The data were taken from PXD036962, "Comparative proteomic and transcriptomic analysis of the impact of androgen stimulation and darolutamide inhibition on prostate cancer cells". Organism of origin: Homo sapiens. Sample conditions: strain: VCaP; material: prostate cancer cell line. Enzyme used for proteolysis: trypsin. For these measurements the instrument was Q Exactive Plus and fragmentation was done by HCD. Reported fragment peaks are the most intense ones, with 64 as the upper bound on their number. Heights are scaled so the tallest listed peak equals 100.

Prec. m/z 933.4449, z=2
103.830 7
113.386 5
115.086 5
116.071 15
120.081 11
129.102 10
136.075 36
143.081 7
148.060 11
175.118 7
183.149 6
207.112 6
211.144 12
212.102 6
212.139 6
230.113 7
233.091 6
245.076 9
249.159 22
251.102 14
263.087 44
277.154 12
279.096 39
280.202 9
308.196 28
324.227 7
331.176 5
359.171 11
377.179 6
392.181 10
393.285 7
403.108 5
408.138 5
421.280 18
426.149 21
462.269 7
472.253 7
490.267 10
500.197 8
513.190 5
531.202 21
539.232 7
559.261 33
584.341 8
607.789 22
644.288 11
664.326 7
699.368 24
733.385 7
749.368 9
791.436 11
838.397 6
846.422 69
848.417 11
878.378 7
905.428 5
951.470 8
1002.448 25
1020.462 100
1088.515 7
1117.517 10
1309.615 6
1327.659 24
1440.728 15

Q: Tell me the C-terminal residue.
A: That is glutamate (E).

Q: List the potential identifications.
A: AASFLKDDGDPPLLYDE [0.99]

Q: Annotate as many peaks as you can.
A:
115.086	a2
120.081	F immonium
136.075	Y immonium
143.081	b2
148.060	y1
183.149	int PL-CO
211.144	int PL
212.102	b3-H2O
230.113	b3
245.076	y2-H2O
249.159	int LY-CO
251.102	int YD-CO
263.087	y2
277.154	int LY
279.096	int YD
308.196	int PPL
324.227	int PLL
359.171	b4-H2O
377.179	b4
392.181	int LYD
403.108	int DDGD
408.138	y3-H2O
421.280	int PPLL
426.149	y3
462.269	a5
472.253	b5-H2O
490.267	b5
539.232	y4
559.261	b11 2+
584.341	int PPLLY
607.789	b12 2+
664.326	b13 2+
699.368	int PPLLYD
733.385	b7
749.368	y6
846.422	y7
848.417	b8
905.428	b9
1002.448	b10-H2O
1020.462	b10
1117.517	b11
1327.659	b13
1440.728	b14

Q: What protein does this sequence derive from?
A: Serine/threonine-protein kinase RIO3 (RIOK3, O14730), residues 503 to 519.

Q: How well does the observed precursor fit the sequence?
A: Theoretical m/z 933.4438; mass error +1.2 ppm.

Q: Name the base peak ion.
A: m/z 1020.462 represents b10, namely the first 10 residues (AASFLKDDGD), charge 1+.

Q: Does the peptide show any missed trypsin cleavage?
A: 1, on the C-terminal side of K6.